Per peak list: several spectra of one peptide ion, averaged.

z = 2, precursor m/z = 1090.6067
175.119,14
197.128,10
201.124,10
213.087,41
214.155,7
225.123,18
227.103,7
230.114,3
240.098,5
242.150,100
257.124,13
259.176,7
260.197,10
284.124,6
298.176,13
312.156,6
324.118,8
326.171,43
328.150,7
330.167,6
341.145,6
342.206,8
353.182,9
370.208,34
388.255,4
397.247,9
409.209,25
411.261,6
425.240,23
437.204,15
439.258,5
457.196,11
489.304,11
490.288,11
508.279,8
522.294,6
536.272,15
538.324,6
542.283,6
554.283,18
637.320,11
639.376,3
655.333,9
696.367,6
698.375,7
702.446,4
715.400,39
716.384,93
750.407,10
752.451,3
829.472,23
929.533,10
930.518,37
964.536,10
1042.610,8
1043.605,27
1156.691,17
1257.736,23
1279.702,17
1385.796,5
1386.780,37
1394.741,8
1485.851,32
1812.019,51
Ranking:
#1 LQQPDIVETLITLPETQ[Deamidated]LK, probability 99%
Protein: PTS system galactitol-specific EIIA component (gatA, P69828) | Location: 120-138 | Order not fixed by the main ion series: L1-Q2, P4-I6, P14-E15, T16-Q17, L18-K19
Peak labels: 242.150 (b_2+); 716.384 (y_6+); 326.171 (int(PDI)); 213.087 (int(PD)); 930.518 (y_8+); 1386.780 (y_12+); 370.208 (b_3+); 1485.851 (y_13+); 1043.605 (y_9+); 829.472 (y_7+); 1257.736 (y_11+); 425.240 (int(PDIV)); 225.123 (b_2-NH3+); 554.283 (int(PDIVE)); 1156.691 (y_10+); 257.124 (int(QQ)); 490.288 (y_4+); 457.196 (int(PETQ[Deamidated])); 260.197 (y_2+); 655.333 (int(PDIVET)); 353.182 (b_3-NH3+); 342.206 (int(IVE)); 328.150 (int(PET)); 214.155 (a_2+); 698.375 (y_6-H2O+); 227.103 (int(PE)); 330.167 (int(VET)); 312.156 (int(VET-H2O)); 341.145 (int(QPD))

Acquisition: The analysed material came from Escherichia coli. Fragmentation mode: HCD.